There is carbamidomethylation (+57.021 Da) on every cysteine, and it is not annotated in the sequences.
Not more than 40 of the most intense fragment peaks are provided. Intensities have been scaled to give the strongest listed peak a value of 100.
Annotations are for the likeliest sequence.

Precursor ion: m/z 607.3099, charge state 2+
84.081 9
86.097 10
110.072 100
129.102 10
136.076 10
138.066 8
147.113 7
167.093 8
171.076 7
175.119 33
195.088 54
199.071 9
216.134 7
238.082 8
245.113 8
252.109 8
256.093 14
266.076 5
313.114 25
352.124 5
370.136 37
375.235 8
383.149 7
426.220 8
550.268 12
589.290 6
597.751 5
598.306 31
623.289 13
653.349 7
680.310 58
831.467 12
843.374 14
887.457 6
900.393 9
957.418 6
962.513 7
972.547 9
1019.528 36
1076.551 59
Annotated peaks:
ion	m/z
imm(L/I)	86.097
imm(H)	110.072
a2	167.093
y1	175.119
b2	195.088
b3	252.109
y3	375.235
b4	383.149
precursor-H2O++	598.306
y7	831.467
y8	962.513
y9	1019.528
y10	1076.551
Matches:
* HGGMNQTITVR (99%)
PTMs: none
Chemical formula: C49H84N18O16S
Calculated mass: 1212.6033 Da
Precursor error: +1.6 ppm
Cleavages seen: 6 of 10
Precursor neutral mass: 1212.605 Da

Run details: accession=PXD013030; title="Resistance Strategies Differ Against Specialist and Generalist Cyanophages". Conditions of this sample: organism: Synechococcus; treatment: cyanophage infection. Enzyme used for proteolysis: trypsin. Instrument used: Q Exactive. Fragmentation used: HCD.